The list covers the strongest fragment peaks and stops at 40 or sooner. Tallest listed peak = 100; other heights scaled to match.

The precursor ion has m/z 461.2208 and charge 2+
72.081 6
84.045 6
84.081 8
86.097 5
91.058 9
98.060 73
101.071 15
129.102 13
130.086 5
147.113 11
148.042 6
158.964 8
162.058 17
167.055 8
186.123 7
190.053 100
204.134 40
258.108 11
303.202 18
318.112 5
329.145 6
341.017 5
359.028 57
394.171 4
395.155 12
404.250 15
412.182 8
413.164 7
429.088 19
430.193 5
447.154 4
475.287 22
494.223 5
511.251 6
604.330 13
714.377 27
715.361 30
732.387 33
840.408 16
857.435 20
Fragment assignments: V immonium (72.081), E-H2O immonium (84.045), K-NH3 immonium (84.081), Q immonium (101.071), y1-H2O (129.102), y1-NH3 (130.086), y1 (147.113), a1 (162.058), y2-H2O (186.123), b1 (190.053), y2 (204.134), int(QE) (258.108), y3 (303.202), b2 (318.112), int(QEA) (329.145), y4 (404.250), int(QEAT) (430.193), b3 (447.154), y5 (475.287), y6 (604.330), y7-H2O (714.377), y7-NH3 (715.361), y7 (732.387)
Call: (ac)-M(ox)QEATVGK
ID confidence: 99%
Alternative assignments: none
Calculated mass: 920.4273 Da; Precursor error: -0.3 ppm; Share of listed intensity explained: 61%; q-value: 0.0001; Protein: ABC uptake transporter, permease protein (NVIE_024170, A0A060HU95); Position in protein: 1-8; Neutral mass: 920.427 Da

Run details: Sample from Nitrososphaera viennensis EN76. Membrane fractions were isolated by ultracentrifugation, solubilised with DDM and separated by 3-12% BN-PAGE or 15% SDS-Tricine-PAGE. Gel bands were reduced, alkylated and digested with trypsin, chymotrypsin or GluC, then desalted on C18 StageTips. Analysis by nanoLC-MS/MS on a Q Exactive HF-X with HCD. Recorded for this sample: strain: EN76; material: membrane fraction; medium: freshwater medium with ammonium chloride and pyruvate; setting: continuous bioreactor culture; extract: n-dodecyl-beta-D-maltoside solubilised membrane proteins, gel bands. Peptides were generated by digestion with trypsin. The peak lists were processed by MaxQuant, which moves fragments of known charge to their 1+ m/z.